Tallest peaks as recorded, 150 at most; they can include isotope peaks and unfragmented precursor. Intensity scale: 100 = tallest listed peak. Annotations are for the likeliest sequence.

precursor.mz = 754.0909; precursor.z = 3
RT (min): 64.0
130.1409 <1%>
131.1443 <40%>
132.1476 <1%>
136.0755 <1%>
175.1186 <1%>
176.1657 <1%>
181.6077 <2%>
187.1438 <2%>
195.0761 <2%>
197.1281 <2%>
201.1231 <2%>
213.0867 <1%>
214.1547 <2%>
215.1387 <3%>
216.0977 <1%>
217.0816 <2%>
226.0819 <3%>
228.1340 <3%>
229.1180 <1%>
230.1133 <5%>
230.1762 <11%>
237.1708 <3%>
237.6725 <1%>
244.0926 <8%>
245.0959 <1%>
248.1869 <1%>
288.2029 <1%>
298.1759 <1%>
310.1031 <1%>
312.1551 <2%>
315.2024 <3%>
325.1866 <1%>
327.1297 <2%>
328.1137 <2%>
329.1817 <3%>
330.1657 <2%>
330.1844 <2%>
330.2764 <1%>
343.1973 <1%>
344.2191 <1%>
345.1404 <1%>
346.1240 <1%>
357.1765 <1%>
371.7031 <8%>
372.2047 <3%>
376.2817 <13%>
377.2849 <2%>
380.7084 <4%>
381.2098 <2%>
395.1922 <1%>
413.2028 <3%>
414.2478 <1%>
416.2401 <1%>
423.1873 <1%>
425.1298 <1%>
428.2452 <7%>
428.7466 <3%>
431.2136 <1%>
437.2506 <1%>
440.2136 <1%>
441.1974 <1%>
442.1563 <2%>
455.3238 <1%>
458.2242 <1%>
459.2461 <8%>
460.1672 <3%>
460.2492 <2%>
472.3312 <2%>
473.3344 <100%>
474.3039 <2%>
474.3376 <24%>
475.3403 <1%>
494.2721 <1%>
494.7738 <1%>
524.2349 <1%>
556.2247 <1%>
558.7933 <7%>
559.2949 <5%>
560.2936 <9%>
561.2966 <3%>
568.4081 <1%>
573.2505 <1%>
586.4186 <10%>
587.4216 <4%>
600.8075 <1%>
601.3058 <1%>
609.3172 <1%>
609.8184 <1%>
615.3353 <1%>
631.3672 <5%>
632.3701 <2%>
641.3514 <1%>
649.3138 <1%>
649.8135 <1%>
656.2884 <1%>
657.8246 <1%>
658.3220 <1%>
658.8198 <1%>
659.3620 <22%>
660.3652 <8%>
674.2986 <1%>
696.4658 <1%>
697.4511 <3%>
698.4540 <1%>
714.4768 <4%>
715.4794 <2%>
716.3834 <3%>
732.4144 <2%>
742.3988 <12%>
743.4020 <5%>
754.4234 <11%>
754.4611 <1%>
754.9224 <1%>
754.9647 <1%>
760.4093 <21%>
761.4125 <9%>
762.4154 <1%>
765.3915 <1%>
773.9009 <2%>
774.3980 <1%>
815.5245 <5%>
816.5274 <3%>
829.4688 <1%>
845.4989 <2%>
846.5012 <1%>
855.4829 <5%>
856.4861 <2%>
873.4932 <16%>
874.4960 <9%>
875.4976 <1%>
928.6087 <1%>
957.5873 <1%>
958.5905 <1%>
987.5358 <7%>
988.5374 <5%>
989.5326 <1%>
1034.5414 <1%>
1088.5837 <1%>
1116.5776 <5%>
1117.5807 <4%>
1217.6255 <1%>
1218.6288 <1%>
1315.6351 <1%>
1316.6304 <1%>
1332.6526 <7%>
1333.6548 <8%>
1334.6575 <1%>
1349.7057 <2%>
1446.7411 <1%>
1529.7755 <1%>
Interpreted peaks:
473.3344: y2
131.1443: reporter
474.3376: y2 M+1
659.3620: b5
760.4093: b6
873.4932: b7
376.2817: y1
742.3988: b6-H2O
586.4186: y3
560.2936: b4
761.4125: b6 M+1
874.4960: b7 M+1
1333.6548: b11 M+1
459.2461: b3
660.3652: b5 M+1
244.0926: internal NE
1332.6526: b11
987.5358: b8
743.4020: b6-H2O M+1
230.1133: internal TQ
631.3672: a5
1116.5776: b9
988.5374: b8 M+1
815.5245: y5
855.4829: b7-H2O
714.4768: y4
1117.5807: b9 M+1
587.4216: y3 M+1
237.1708: y2²⁺
561.2966: b4 M+1
697.4511: y4-NH3
329.1817: internal TLN
215.1387: internal TL
228.1340: internal LN
226.0819: internal NE-H2O
816.5274: y5 M+1
197.1281: internal TL-H2O
201.1231: internal TV
856.4861: b7-H2O M+1
377.2849: y1 M+1
845.4989: a7
312.1551: internal TDL-H2O
330.1657: internal TDL
715.4794: y4 M+1
327.1297: internal NET-H2O
732.4144: a6
187.1438: internal TL-CO
217.0816: internal DT
460.2492: b3 M+1
632.3701: a5 M+1
1217.6255: b10
1315.6351: b11-NH3
1218.6288: b10 M+1
216.0977: internal NE-CO
641.3514: b5-H2O
132.1476: reporter M+1
696.4658: y4-H2O
475.3403: y2 M+2
1316.6304: b11-NH3 M+1
345.1404: internal NET
229.1180: internal DL
1334.6575: b11 M+2
343.1973: internal LTQ
846.5012: a7 M+1
130.1409: reporter
1529.7755: b13-NH3
698.4540: y4-NH3 M+1
431.2136: internal TDLT
928.6087: y6
1088.5837: a9
237.6725: y2²⁺ M+1
344.2191: b2
568.4081: y3-H2O
875.4976: b7 M+2
762.4154: b6 M+2
245.0959: internal NE M+1
989.5326: b8 M+2
455.3238: y2-H2O
Top hit: (+229.16)-GGDTVTLNETDLTQIPK(+229.16)
Estimated confidence: high, 99%
Precursor mass error: +6.4 ppm; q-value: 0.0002; Protein: Acid stress chaperone HdeB (hdeB, P0AET2); Taxon: Escherichia coli; Precursor neutral mass: 2259.251 Da; Residues whose order the peaks leave open: G1-G2

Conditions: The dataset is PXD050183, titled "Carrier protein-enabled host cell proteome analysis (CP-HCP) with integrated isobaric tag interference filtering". The sample is from Escherichia coli. DH5-alpha E. coli grown in LB, lysed, trypsin-digested, TMT-labelled and multiplexed with varying carrier proteome and BSA; analysed on Orbitrap Fusion by data-dependent MS2 or SPS-MS3 with real-time search. Conditions of this sample: strain: DH5-alpha; material: cell lysate digest; medium: LB broth. The protease used was trypsin. Instrument: Orbitrap Fusion; fragmentation: HCD.